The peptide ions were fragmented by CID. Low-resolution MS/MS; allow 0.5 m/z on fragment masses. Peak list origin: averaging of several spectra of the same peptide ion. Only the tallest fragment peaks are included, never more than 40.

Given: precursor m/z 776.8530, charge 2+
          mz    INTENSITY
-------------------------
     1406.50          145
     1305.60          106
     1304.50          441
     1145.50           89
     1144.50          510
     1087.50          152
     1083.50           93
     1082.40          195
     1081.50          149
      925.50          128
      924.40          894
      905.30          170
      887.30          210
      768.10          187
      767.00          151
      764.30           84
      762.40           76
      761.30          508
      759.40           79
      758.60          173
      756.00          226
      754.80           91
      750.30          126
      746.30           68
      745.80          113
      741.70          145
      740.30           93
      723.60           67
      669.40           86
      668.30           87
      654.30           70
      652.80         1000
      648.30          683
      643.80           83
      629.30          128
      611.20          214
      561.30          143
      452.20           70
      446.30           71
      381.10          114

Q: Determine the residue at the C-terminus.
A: K (lysine).

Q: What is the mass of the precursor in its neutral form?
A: Taking the proton mass 1.00728 off the m/z and then multiplying by 2 gives 1551.691 Da.

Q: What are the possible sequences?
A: TFC[Carbamidomethyl]GYYISDDAIK [99%]

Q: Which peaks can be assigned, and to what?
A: {"381.10": "a3", "446.30": "y4", "561.30": "y5", "611.20": "b5-H2O", "629.30": "b5", "643.80": "y11-H2O++", "648.30": "y6", "652.80": "y11++", "761.30": "y7", "762.40": "y7 M+1", "764.30": "a6", "768.10": "parent-H2O++", "887.30": "b7-H2O", "905.30": "b7", "924.40": "y8", "925.50": "y8 M+1", "1087.50": "y9", "1144.50": "y10", "1145.50": "y10 M+1", "1304.50": "y11", "1305.60": "y11 M+1", "1406.50": "b12"}

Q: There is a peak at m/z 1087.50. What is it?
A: Peak m/z 1087.50 -> y9: the last 9 residues (YYISDDAIK), charge 1+.

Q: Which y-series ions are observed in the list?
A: y4, y5, y6, y7, y8, y9, y10 and y11.

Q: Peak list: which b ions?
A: b5, b7 and b12.

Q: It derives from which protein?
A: C-22 sterol desaturase ERG5 (erg5, O13820), residues 201 to 213.